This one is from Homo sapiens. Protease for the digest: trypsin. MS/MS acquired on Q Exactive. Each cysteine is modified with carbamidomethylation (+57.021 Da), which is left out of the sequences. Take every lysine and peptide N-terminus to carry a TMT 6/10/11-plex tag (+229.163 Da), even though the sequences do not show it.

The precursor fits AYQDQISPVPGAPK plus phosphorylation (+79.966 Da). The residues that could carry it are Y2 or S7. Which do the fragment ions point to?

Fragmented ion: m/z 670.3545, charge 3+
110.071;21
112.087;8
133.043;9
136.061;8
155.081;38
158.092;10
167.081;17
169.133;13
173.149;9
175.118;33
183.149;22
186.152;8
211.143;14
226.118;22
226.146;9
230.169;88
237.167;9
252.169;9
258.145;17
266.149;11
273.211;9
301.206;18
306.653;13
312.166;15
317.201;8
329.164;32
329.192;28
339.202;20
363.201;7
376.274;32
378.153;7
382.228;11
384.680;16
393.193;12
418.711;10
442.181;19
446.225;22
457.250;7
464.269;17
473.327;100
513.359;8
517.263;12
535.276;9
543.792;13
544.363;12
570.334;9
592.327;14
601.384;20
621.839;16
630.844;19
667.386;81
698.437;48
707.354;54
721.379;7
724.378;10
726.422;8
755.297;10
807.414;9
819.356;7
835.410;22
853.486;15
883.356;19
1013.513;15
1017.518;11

Looking at b2 at 464.269, b4 at 707.354 and b5 at 835.410, the match is with S7, not with Y2. It is on S7, making the peptide AYQDQIS(+79.97)PVPGAPK.

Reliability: 0.99
Peak assignments: [(376.274, "y1"), (473.327, "y2"), (237.167, "y2++"), (544.363, "y3"), (601.384, "y4"), (698.437, "y5"), (301.206, "b1"), (464.269, "b2"), (592.327, "b3"), (707.354, "b4"), (835.410, "b5"), (1017.518, "b7-H3PO4"), (273.211, "a1"), (807.414, "a5"), (226.118, "PGA internal"), (230.169, "intact tag")]